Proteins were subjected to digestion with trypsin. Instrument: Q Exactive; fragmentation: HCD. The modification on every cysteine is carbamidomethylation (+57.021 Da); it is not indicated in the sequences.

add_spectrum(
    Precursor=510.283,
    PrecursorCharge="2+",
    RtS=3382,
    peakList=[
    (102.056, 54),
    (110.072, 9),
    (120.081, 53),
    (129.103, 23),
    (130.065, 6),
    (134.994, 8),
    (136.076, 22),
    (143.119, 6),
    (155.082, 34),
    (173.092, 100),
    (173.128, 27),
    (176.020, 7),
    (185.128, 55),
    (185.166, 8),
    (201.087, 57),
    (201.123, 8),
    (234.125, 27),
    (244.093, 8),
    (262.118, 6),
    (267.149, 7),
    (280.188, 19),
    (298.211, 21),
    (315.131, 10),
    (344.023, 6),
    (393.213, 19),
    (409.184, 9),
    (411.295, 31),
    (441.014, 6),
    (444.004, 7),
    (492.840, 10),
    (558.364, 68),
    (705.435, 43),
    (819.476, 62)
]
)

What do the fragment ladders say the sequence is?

The precursor at m/z 510.283, charge 2+, has a neutral mass of 1018.551 Da.

Starting from water plus a proton (19.018), the y series reads from the C-terminus:
y1 185.128: +166.110 = R(+10.01)
y2 298.211: +113.083 = L/I
y3 411.295: +113.084 = L/I
y4 558.364: +147.069 = F
y5 705.435: +147.071 = F
y6 819.476: +114.041 = N
What remains between the final y ion and the whole peptide (MH+)? 200.08 = perhaps A + E (order unknown)

b series read N-terminus first; origin at a proton (1.007):
b2 201.087: +200.080 = perhaps A + E (order unknown)
b3 315.131: +114.044 = N

Result: [200.080 Da]NFFLLR(+10), incomplete where a mass is shown. Mass does not tell L from I, so L stands for either.

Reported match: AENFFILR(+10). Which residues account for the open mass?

Gap 200.080 -> AE (200.080)
Calculated mass 1018.548 Da; observed 1018.551 Da.

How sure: near certain
Ion assignments:
102.06	imm(E)
120.08	imm(F)
173.09	a2
185.13	y1
201.09	b2
234.13	internal NF-CO
244.09	internal EN
262.12	internal NF
298.21	y2
315.13	b3
409.18	internal NFF
411.30	y3
558.36	y4
705.44	y5
819.48	y6